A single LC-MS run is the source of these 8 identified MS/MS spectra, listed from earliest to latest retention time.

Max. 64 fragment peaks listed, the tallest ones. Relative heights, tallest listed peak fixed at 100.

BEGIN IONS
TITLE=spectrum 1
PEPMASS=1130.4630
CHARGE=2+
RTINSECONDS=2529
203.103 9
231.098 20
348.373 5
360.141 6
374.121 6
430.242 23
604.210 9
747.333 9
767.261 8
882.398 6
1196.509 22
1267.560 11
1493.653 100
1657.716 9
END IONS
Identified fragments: 203.103 = a2; 231.098 = b2; 360.141 = b3; 374.121 = int. EED; 430.242 = y4; 604.210 = b5; 747.333 = y14^2; 882.398 = y8; 1196.509 = y11; 1267.560 = y12; 1493.653 = y14
Leading candidate: TEEEDYPEAGEQSYSDSPAR, high
Molecular formula: C93H134N24O42 | Intensity explained: 91% | Measured neutral mass: 2258.911 Da

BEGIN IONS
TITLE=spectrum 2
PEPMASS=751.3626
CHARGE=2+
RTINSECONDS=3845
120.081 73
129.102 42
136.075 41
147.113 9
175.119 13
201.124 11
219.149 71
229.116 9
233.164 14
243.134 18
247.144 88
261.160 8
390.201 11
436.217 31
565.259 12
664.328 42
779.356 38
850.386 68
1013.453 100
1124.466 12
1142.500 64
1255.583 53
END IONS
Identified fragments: 120.081 = immonium F; 136.075 = immonium Y; 175.119 = y1; 219.149 = a2; 233.164 = int. FL-CO; 243.134 = int. LE; 247.144 = b2; 261.160 = int. FL; 390.201 = int. FLE; 436.217 = y4; 565.259 = y5; 664.328 = y6; 779.356 = y7; 850.386 = y8; 1013.453 = y9; 1142.500 = y10; 1255.583 = y11
Leading candidate: VFLEYADVESSSR, very high
Molecular formula: C66H100N16O24 | Intensity explained: 90% | Measured neutral mass: 1500.711 Da

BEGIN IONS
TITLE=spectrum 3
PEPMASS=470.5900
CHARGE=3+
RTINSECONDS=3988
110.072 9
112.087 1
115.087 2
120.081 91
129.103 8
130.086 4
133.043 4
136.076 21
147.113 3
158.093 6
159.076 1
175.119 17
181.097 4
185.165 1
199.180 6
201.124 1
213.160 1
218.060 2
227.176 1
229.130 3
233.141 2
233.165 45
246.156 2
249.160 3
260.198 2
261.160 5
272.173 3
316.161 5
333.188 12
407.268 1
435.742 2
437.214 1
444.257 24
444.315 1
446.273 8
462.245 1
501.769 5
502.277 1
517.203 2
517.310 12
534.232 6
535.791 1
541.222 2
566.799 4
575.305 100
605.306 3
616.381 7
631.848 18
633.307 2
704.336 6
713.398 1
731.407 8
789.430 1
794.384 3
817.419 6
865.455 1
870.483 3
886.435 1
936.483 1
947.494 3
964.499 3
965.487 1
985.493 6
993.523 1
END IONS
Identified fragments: 112.087 = immonium R-NH3; 120.081 = immonium F; 158.093 = y1-NH3; 159.076 = int. SA; 175.119 = y1; 201.124 = int. IS; 229.130 = y2-NH3; 233.165 = a2; 246.156 = y2; 261.160 = b2; 316.161 = y3-NH3; 333.188 = y3; 435.742 = y8-NH3^2; 444.257 = y8^2; 446.273 = y4; 501.769 = y9^2; 517.310 = y5; 534.232 = int. FDRD; 575.305 = y10^2; 616.381 = y6; 631.848 = y11^2; 713.398 = y7-H2O; 731.407 = y7; 794.384 = b6; 870.483 = y8-NH3; 964.499 = b8
Leading candidate: FIFDRDVAISAR, very high
Molecular formula: C64H100N18O18 | Intensity explained: 76% | Measured neutral mass: 1408.748 Da

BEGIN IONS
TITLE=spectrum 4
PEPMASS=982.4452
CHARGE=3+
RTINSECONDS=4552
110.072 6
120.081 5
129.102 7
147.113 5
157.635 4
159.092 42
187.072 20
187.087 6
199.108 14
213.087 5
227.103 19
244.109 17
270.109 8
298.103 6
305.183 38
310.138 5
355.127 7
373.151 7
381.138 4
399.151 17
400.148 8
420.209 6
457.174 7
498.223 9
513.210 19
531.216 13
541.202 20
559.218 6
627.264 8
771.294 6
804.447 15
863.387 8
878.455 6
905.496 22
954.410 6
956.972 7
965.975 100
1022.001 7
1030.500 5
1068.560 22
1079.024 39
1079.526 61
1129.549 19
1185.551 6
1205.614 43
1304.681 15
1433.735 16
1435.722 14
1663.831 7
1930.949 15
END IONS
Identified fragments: 110.072 = immonium H; 129.102 = y1-H2O; 147.113 = y1; 159.092 = immonium W; 187.072 = b2; 199.108 = int. TP; 227.103 = int. PE; 244.109 = int. GW; 270.109 = int. PGD; 298.103 = b3-H2O; 305.183 = y3; 355.127 = b4-H2O; 373.151 = int. EGW; 399.151 = int. EPGD; 420.209 = y4; 498.223 = int. PGDEV; 541.202 = b5-H2O; 559.218 = b5; 627.264 = int. PGDEVE; 771.294 = b7-H2O; 804.447 = y8; 905.496 = y9; 956.972 = y18-H2O^2; 965.975 = y18^2; 1030.500 = y19^2; 1068.560 = y10; 1079.024 = y20^2; 1079.526 = y20^2+i; 1129.549 = y21^2; 1185.551 = y22-NH3^2; 1205.614 = y11; 1304.681 = y12; 1433.735 = y13; 1930.949 = y18
Leading candidate: EGEGWETPEPGDEVEVHYTGTLLDGTK, very high
Molecular formula: C128H189N31O49 | Intensity explained: 84% | Measured neutral mass: 2944.314 Da

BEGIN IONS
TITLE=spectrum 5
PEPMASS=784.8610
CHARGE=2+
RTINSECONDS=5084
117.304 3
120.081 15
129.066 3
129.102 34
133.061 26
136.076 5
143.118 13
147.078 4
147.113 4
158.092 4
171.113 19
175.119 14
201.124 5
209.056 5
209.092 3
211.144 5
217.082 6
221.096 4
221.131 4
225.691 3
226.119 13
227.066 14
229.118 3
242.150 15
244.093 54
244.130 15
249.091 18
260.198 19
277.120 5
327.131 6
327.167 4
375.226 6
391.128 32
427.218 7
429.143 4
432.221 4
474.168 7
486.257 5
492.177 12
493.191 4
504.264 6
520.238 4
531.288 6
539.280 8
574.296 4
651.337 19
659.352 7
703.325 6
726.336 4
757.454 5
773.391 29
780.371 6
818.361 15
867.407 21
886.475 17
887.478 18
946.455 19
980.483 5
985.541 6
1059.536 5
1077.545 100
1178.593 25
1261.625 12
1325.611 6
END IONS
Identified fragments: 120.081 = immonium F; 201.124 = int. LS; 211.144 = int. PL; 217.082 = int. SE; 221.096 = int. M[Oxidation]T-CO; 227.066 = b2-NH3; 244.093 = b2; 244.130 = int. DK; 249.091 = int. M[Oxidation]T; 260.198 = y2; 277.120 = int. EF; 327.131 = b3-CH4SO; 375.226 = y3; 391.128 = b3; 427.218 = int. PLSE; 474.168 = b4-H2O; 486.257 = y4-H2O; 492.177 = b4; 493.191 = int. SEFE; 504.264 = y4; 520.238 = int. FEDK; 539.280 = y9^2; 651.337 = y5; 703.325 = int. PLSEFE; 780.371 = y6; 867.407 = y7; 980.483 = y8; 1059.536 = y9-H2O; 1077.545 = y9; 1178.593 = y10; 1261.625 = y11-CH4SO; 1325.611 = y11
Leading candidate: DQM[Oxidation]TPLSEFEDKL, very high
Molecular formula: C67H105N15O26S | Intensity explained: 59% | Measured neutral mass: 1567.707 Da

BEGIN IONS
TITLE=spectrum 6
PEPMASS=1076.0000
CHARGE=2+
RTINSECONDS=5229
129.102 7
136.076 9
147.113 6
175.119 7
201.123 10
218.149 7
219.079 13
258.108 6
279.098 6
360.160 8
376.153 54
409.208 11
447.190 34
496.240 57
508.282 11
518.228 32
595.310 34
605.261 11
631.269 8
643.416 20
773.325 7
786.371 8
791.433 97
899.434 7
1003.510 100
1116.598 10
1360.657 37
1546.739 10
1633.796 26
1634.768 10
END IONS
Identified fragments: 129.102 = y1-H2O; 136.076 = immonium Y; 147.113 = y1; 201.123 = a2; 218.149 = y2; 219.079 = int. M[Oxidation]A; 279.098 = int. YD; 376.153 = b3; 409.208 = int. PDPV; 447.190 = b4; 496.240 = y4; 518.228 = b5; 595.310 = y5; 605.261 = b6; 773.325 = b7-H2O; 791.433 = y7; 1003.510 = y9; 1116.598 = y10; 1360.657 = y12; 1546.739 = y13; 1633.796 = y14
Leading candidate: DLM[Oxidation]AASWDELPDPVVYDAK, very high
Molecular formula: C96H143N21O33S | Intensity explained: 87% | Measured neutral mass: 2149.985 Da

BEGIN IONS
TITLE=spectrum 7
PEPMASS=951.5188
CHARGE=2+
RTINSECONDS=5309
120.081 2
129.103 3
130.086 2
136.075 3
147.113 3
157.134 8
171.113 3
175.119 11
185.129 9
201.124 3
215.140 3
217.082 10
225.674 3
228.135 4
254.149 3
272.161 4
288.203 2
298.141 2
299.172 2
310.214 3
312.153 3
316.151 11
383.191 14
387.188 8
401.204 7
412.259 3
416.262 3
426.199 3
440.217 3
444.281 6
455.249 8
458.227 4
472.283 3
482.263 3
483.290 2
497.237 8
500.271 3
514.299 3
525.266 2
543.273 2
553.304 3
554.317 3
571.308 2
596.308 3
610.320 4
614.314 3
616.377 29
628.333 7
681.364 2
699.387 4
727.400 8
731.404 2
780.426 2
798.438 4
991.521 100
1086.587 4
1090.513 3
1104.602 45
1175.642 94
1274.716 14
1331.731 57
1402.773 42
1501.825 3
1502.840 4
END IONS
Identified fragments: 136.075 = immonium Y; 157.134 = a2; 171.113 = int. VA; 175.119 = y1; 185.129 = b2; 201.124 = int. LS; 217.082 = int. SE; 228.135 = int. VAG; 254.149 = b3-H2O; 272.161 = b3; 288.203 = y2; 298.141 = int. SEV-H2O; 299.172 = int. AGVA; 316.151 = int. SEV; 383.191 = b4-H2O; 387.188 = int. SEVA; 401.204 = b4; 416.262 = y4; 482.263 = b5-H2O; 500.271 = b5; 553.304 = b6-H2O; 571.308 = b6; 610.320 = b7-H2O; 616.377 = y6; 628.333 = b7; 727.400 = b8; 731.404 = y7; 780.426 = b9-H2O; 798.438 = b9; 991.521 = y9; 1086.587 = y10-H2O; 1104.602 = y10; 1175.642 = y11; 1274.716 = y12; 1331.731 = y13; 1402.773 = y14; 1501.825 = y15; 1502.840 = y15+i
Leading candidate: ALSEVAGVALPYDSLGAIR, very high
Molecular formula: C85H140N22O27 | Intensity explained: 86% | Measured neutral mass: 1901.023 Da

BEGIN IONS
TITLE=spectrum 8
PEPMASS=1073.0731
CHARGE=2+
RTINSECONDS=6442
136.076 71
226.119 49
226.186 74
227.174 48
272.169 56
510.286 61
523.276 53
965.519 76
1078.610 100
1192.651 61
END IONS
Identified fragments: 136.076 = immonium Y; 227.174 = b2; 272.169 = y2; 523.276 = y4; 965.519 = y8; 1078.610 = y9
Leading candidate: ILYADTYNLISELIHNPR, high
Molecular formula: C98H153N25O29 | Intensity explained: 62% | Measured neutral mass: 2144.132 Da

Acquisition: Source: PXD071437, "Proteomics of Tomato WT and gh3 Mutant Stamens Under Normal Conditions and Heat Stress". Sample: Solanum lycopersicum. The sample: strain: Micro-Tom; material: stamens from 10 mm floral buds. Digest: trypsin. Data acquired on Q Exactive.